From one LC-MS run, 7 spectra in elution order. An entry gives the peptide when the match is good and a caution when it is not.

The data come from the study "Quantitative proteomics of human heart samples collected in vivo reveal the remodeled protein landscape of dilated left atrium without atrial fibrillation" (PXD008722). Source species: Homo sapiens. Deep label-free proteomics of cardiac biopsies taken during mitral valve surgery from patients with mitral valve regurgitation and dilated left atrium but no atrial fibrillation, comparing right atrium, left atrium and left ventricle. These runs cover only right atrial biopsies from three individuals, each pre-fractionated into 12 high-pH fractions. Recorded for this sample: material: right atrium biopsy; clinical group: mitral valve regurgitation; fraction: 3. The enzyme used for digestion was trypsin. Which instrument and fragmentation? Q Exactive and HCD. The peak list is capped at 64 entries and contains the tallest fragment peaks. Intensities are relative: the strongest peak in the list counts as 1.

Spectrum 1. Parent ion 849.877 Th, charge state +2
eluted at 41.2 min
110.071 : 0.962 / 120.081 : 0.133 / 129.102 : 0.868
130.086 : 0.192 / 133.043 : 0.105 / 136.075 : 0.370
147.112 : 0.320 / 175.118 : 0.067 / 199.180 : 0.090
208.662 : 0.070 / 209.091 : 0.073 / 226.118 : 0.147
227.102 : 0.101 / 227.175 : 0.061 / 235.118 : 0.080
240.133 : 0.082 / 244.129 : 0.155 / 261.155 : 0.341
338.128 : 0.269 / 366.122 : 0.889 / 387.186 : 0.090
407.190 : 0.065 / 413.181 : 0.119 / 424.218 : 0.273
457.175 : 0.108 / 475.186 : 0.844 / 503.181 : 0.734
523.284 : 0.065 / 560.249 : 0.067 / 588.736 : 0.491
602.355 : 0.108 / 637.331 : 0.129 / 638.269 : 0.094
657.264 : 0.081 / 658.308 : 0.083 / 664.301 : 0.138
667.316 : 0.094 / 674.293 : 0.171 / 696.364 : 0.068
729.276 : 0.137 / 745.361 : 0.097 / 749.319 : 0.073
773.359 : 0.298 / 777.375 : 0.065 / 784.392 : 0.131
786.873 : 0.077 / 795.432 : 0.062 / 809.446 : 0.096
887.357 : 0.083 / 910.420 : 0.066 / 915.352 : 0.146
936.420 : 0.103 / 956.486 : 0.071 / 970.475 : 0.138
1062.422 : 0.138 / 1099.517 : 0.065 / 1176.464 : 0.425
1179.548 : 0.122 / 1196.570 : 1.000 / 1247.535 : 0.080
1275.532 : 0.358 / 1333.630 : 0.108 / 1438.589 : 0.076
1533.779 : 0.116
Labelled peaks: 147.112 [y(1) +K], 261.155 [y(2) +N], 424.218 [y(3) +Y], 523.284 [y(4) +V], 637.331 [y(5) +N], 784.392 [y(6) +F], 970.475 [y(7) +W], 1099.517 [y(8) +E], 1196.570 [y(9) +P], 1333.630 [y(10) +H], 667.316 [y(10)(2+)], 366.122 [b(3) +MN(-nh3)H], 503.181 [b(4) +H], 729.276 [b(6) +PE], 915.352 [b(7) +W], 1062.422 [b(8) +F], 1176.464 [b(9) +N], 588.736 [b(9)(2+)], 1275.532 [b(10) +V], 638.269 [b(10)(2+)], 1438.589 [b(11) +Y], 129.102 [y(1)-18], 130.086 [y(1)-17], 244.129 [y(2)-17], 407.190 [y(3)-17], 1179.548 [y(9)-17], 658.308 [y(10)-18(2+)], 338.128 [a(3)], 475.186 [a(4)], 887.357 [a(7)], 1247.535 [a(10)], 209.091 [int PE-18], 227.102 [int PE], 235.118 [int HP], 413.181 [int PEW], 560.249 [int PEWF], 674.293 [int PEWFN], 773.359 [int PEWFNV], 110.071 [imm(H)], 120.081 [imm(F)], 136.075 [imm(Y)]
Best hit: MN(-nh3)HHPEWFNVYNK [75%]
Neutral mass: 1697.739 Da

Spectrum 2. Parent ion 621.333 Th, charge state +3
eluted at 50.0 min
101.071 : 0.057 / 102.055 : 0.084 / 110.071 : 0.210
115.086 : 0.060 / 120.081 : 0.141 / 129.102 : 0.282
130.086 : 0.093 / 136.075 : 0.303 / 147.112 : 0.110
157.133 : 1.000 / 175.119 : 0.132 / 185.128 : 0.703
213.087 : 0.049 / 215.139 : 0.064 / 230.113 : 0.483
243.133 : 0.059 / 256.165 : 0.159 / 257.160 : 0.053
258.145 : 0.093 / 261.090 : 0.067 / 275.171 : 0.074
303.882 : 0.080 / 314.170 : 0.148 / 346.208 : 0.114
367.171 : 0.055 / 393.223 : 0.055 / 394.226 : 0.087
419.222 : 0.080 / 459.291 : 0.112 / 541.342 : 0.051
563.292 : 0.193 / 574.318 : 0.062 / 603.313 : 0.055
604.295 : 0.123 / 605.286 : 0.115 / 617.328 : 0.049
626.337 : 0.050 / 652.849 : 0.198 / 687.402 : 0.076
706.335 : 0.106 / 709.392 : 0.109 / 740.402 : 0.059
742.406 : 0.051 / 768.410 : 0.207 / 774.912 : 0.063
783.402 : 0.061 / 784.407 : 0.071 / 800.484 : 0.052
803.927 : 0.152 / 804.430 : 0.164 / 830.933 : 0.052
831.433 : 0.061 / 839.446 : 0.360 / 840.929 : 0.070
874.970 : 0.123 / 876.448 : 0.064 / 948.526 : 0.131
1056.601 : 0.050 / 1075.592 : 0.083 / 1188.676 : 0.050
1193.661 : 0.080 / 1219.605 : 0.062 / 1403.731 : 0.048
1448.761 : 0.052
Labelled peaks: 230.113 [y(2) +PN], 367.171 [y(3) +H], 563.292 [y(5) +PV], 948.526 [y(9)], 652.849 [y(13)(2+)], 709.392 [y(14)(2+) +L], 774.912 [y(15)(2+) +M], 185.128 [b(2) +AI], 314.170 [b(3) +E], 213.087 [y(2)-17], 394.226 [y(7)-17(2+)], 157.133 [a(2)], 215.139 [int IE-28], 243.133 [int IE], 258.145 [int LGS], 261.090 [int EM], 102.055 [imm(E)], 110.071 [imm(H)]
Best hit: AIEMLGGELGSKIPVHPN [90%]
Theoretical neutral mass: 1860.9768 Da | Neutral mass: 1860.977 Da

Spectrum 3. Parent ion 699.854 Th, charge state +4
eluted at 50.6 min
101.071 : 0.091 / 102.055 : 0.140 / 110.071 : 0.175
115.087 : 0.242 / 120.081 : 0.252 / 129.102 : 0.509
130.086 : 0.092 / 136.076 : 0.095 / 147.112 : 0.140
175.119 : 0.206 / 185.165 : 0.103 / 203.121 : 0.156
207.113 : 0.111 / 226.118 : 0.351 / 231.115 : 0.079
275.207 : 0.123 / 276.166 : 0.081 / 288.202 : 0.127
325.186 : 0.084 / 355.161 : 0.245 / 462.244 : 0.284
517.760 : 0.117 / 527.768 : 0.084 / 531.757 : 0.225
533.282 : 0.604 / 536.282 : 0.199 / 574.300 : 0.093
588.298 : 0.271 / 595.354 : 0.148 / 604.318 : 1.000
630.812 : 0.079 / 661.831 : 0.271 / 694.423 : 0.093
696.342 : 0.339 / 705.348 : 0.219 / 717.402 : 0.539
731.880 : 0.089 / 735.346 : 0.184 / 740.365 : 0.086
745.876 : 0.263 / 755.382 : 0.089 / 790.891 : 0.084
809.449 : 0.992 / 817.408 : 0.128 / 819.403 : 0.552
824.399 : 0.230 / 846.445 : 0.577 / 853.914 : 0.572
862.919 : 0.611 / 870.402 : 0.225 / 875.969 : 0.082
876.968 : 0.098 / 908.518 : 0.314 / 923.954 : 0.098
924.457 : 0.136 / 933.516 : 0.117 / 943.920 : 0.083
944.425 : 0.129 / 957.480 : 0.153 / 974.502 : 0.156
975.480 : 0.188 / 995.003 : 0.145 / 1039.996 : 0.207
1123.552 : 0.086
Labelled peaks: 175.119 [y(1) +R], 276.166 [y(2) +T], 462.244 [y(3) +W], 533.282 [y(4) +A], 604.318 [y(5) +A], 717.402 [y(6) +L], 846.445 [y(7) +E], 974.502 [y(8) +Q], 536.282 [y(9)(2+) +P], 696.342 [y(18)(3+)], 824.399 [b(8)], 531.757 [b(10)(2+) +TH], 588.298 [b(11)(2+) +L], 661.831 [b(12)(2+) +F], 705.348 [b(13)(2+) +S], 819.403 [b(15)(2+) +VE], 862.919 [b(16)(2+) +S], 975.480 [b(18)(2+) +PQ], 1039.996 [b(19)(2+) +E], 957.480 [y(8)-17], 527.768 [y(9)-17(2+)], 745.876 [b(14)-18(2+)], 853.914 [b(16)-18(2+)], 1123.552 [b(21)-17(2+)], 226.118 [int PQ], 355.161 [int PQE], 101.071 [imm(Q)], 102.055 [imm(E)], 110.071 [imm(H)], 120.081 [imm(F)]
Best hit: TGTRHGVDTHLFSVESPQELAAWTR with an M+1 precursor [99%]
Theoretical neutral mass: 2794.3787 Da | Neutral mass: 2795.387 Da (M+1 peak)

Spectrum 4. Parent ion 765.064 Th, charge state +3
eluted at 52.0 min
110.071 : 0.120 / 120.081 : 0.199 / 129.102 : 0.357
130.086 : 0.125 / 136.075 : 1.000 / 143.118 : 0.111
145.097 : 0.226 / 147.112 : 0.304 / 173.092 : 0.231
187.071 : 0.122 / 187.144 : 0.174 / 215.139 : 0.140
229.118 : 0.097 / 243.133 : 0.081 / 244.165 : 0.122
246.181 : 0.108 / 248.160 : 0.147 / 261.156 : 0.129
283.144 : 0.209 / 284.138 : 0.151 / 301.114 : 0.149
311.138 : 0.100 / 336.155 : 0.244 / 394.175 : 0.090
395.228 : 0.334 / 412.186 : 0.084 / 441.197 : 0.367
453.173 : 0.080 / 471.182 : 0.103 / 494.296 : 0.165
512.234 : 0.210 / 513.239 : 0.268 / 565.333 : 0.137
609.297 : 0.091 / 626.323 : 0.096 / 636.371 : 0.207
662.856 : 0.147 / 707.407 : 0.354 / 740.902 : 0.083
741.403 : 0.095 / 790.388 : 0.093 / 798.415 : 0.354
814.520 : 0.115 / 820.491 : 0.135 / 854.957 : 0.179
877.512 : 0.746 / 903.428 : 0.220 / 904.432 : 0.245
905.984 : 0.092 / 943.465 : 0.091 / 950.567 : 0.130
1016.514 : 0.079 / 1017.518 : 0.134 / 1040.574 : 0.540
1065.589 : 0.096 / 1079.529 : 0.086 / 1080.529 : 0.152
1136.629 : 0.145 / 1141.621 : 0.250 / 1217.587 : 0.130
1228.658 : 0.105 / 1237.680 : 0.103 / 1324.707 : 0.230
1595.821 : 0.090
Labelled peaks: 147.112 [y(1) +K], 246.181 [y(2) +V], 950.567 [y(9)], 1065.589 [y(10) +D], 1136.629 [y(11) +A], 1237.680 [y(12) +T], 1324.707 [y(13) +S], 662.856 [y(13)(2+)], 740.902 [y(15)(2+) +GV], 1595.821 [y(16) +N(deam)], 798.415 [y(16)(2+)], 854.957 [y(17)(2+) +I], 173.092 [b(2) +TA], 336.155 [b(3) +Y], 129.102 [y(1)-18], 130.086 [y(1)-17], 145.097 [a(2)], 394.175 [int YFT-18], 412.186 [int YFT], 120.081 [imm(F)], 136.075 [imm(Y)], 741.403 [y(15)(2+)+i]
Best hit: TAYFTIN(deam)GVSTADSGKYGLVVK with an M+1 precursor [90%]
Theoretical neutral mass: 2291.1685 Da | Neutral mass: 2292.170 Da (M+1 peak)

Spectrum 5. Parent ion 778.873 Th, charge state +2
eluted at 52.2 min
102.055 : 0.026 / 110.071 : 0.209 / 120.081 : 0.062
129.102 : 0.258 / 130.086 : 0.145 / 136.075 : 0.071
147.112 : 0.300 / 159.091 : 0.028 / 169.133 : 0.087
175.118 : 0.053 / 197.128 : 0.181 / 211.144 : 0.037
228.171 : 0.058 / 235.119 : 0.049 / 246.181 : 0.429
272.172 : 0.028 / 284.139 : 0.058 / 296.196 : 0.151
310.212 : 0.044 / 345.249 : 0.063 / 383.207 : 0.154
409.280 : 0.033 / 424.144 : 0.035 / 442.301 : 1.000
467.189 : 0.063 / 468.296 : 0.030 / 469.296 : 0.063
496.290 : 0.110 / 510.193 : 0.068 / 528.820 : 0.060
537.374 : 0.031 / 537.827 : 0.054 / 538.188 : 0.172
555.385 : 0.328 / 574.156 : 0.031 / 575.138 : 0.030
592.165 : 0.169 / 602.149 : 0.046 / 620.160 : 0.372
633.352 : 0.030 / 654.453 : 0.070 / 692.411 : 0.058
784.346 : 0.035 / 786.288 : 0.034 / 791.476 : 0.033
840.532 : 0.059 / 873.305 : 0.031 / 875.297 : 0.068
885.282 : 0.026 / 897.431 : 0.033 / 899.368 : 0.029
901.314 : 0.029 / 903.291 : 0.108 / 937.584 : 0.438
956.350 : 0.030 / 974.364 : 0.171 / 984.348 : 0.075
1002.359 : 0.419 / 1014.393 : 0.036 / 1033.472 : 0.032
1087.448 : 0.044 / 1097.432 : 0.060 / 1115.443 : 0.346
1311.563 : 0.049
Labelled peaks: 147.112 [y(1) +K], 246.181 [y(2) +V], 345.249 [y(3) +V], 442.301 [y(4) +P], 555.385 [y(5) +L], 654.453 [y(6) +V], 840.532 [y(7) +W], 937.584 [y(8) +P], 469.296 [y(8)(2+)], 537.827 [y(9)(2+) +H], 620.160 [b(5)], 903.291 [b(7) +PW], 1002.359 [b(8) +V], 1115.443 [b(9) +L], 1311.563 [b(11) +PV], 129.102 [y(1)-18], 130.086 [y(1)-17], 228.171 [y(2)-18], 602.149 [b(5)-18], 885.282 [b(7)-18], 984.348 [b(8)-18], 1097.432 [b(9)-18], 592.165 [a(5)], 875.297 [a(7)], 974.364 [a(8)], 1087.448 [a(9)], 169.133 [int PV-28], 197.128 [int PV], 211.144 [int LP], 235.119 [int HP], 284.139 [int PW], 296.196 [int PVV], 310.212 [int VLP], 383.207 [int PWV], 409.280 [int VLPV], 496.290 [int PWVL], 692.411 [int PWVLPV], 110.071 [imm(H)], 159.091 [imm(W)]
Best hit: TDDC(triox)HPWVLPVVK [85%]
Theoretical neutral mass: 1555.7341 Da | Neutral mass: 1555.731 Da

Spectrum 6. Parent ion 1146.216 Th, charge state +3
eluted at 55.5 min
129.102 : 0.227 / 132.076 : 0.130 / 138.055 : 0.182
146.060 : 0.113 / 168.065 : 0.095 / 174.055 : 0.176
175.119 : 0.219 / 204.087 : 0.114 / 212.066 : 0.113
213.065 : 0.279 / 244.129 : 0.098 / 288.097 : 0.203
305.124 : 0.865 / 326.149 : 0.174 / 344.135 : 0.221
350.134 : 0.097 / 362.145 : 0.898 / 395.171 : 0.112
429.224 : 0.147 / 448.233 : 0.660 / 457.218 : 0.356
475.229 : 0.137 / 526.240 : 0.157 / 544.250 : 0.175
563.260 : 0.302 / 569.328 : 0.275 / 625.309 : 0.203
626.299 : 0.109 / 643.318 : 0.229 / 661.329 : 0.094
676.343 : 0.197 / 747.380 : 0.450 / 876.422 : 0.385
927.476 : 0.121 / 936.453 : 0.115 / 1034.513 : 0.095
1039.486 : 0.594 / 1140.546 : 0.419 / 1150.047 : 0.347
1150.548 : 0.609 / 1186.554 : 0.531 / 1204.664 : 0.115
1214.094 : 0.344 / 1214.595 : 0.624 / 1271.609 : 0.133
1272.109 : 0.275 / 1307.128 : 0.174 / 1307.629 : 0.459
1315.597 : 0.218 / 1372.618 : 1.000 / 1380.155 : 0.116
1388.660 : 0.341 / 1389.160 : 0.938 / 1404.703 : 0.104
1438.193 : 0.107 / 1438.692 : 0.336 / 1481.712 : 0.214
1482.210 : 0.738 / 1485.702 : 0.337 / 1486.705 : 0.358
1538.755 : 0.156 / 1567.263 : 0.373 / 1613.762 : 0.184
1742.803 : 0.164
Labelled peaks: 175.119 [y(1) +R], 448.233 [y(3) +C(cam)L], 563.260 [y(4) +D], 676.343 [y(5) +L], 747.380 [y(6) +A], 876.422 [y(7) +E], 1039.486 [y(8) +Y], 1186.554 [y(9) +F], 1315.597 [y(10) +E], 1372.618 [y(11) +G], 1485.702 [y(12) +L], 1613.762 [y(13) +Q], 1742.803 [y(14) +E], 1150.047 [y(19)(2+)], 1214.094 [y(20)(2+) +K], 1271.609 [y(21)(2+) +D], 1307.128 [y(22)(2+) +A], 1388.660 [y(23)(2+) +Y], 1438.193 [y(24)(2+) +V], 1481.712 [y(25)(2+) +S], 305.124 [b(2) +NW(kyn)], 362.145 [b(3) +G], 475.229 [b(4) +L], 661.329 [b(6) +SV], 1380.155 [y(23)-17(2+)], 288.097 [b(2)-17], 344.135 [b(3)-18], 457.218 [b(4)-18], 544.250 [b(5)-18], 643.318 [b(6)-18], 1272.109 [b(22)-18(2+)], 1486.705 [b(26)-17(2+)], 1140.546 [p-17(3+)], 244.129 [int DK], 350.134 [int YAD], 1150.548 [y(19)(2+)+i], 1214.595 [y(20)(2+)+i], 1307.629 [y(22)(2+)+i], 1389.160 [y(23)(2+)+i], 1438.692 [y(24)(2+)+i]
Best hit: NW(kyn)GLSVYADKPETTKEQLGEFYEALDC(cam)LR [90%]
Theoretical neutral mass: 3435.6293 Da | Neutral mass: 3435.626 Da

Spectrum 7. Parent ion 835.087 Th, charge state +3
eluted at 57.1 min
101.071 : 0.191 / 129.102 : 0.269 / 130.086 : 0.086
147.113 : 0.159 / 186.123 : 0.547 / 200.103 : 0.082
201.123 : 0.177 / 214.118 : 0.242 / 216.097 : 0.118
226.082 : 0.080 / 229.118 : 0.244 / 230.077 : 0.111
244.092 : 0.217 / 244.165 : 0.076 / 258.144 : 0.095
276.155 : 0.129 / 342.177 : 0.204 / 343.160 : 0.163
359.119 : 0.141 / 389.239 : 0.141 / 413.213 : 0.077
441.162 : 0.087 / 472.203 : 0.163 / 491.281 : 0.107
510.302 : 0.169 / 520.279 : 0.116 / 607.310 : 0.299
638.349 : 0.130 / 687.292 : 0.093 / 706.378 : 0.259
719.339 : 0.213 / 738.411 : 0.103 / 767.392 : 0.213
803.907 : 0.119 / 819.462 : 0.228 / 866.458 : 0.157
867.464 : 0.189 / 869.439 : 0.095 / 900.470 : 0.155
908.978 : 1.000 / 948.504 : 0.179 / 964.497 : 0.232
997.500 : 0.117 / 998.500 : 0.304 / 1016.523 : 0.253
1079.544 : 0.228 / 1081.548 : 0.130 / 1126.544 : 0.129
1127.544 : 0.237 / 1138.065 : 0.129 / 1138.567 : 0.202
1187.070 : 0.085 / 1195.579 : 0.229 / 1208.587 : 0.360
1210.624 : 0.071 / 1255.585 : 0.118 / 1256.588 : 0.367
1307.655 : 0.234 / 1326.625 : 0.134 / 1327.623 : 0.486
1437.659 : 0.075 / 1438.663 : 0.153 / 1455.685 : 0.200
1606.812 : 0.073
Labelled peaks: 147.113 [y(1) +K], 276.155 [y(2) +E], 389.239 [y(3) +L], 520.279 [y(4) +M], 607.310 [y(5) +S], 706.378 [y(6) +V], 819.462 [y(7) +I], 948.504 [y(8) +E], 1079.544 [y(9) +M], 1208.587 [y(10) +E], 1307.655 [y(11) +V], 1606.812 [y(14) +GNK], 803.907 [y(14)(2+)], 908.978 [y(16)(2+) +PL], 1016.523 [y(18)(2+) +SQ], 1138.065 [y(20)(2+) +NQ(deam)], 1195.579 [y(21)(2+) +D], 229.118 [b(2) +ID], 343.160 [b(3) +N], 472.203 [b(4) +Q(deam)], 687.292 [b(6) +SQ], 129.102 [y(1)-18], 130.086 [y(1)-17], 258.144 [y(2)-18], 900.470 [y(16)-17(2+)], 964.497 [y(17)-17(2+)], 1187.070 [y(21)-17(2+)], 201.123 [a(2)], 216.097 [int SQ], 230.077 [int DN], 244.092 [int NQ(deam)], 359.119 [int DNQ(deam)], 510.302 [int PLGNK], 101.071 [imm(Q)], 1138.567 [y(20)(2+)+i]
Best hit: IDNQ(deam)SQPLGNKVEMEIVSMLEK [90%]; else IDN(deam)QSQPLGNKVEMEIVSMLEK [5%]
Theoretical neutral mass: 2502.2346 Da | Neutral mass: 2502.239 Da